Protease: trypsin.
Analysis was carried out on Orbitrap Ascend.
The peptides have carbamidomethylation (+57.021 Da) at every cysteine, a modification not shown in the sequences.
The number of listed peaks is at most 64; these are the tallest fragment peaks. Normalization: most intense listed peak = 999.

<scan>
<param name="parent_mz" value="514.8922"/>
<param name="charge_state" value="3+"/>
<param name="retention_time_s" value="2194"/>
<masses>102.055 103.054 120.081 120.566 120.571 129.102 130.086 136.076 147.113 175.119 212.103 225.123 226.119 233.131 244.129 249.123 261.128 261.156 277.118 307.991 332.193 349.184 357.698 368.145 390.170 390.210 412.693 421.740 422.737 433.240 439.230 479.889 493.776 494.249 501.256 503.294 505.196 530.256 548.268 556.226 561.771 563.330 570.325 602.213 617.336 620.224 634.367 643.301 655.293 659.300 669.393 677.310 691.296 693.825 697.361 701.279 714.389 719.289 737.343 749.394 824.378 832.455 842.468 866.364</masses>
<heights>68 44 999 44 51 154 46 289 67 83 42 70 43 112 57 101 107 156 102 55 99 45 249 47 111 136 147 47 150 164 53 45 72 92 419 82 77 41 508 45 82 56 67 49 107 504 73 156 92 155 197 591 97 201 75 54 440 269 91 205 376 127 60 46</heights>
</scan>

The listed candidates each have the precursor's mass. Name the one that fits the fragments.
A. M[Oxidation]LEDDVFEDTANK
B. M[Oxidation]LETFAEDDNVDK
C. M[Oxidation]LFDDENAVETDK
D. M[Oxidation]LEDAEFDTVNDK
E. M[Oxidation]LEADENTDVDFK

Candidate A. Looking at matched b and y ions, we get 14 for A, 3 for B, 2 for C, 4 for D and 3 for E.

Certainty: 99%
Annotated peaks:
imm(E) 102.055
imm(F) 120.081
y1-H2O 129.102
y1-NH3 130.086
y1 147.113
a2 233.131
y2-NH3 244.129
int. FE-CO 249.123
b2 261.128
y2 261.156
int. FE 277.118
y3 332.193
b3 390.170
y7++ 412.693
y4 433.240
b4 505.196
y5-H2O 530.256
y5 548.268
b5-CH4SO 556.226
b5-H2O 602.213
b5 620.224
b6-CH4SO 655.293
y6-H2O 659.300
y6 677.310
a6 691.296
b6-H2O 701.279
b6 719.289
y7 824.378
b7 866.364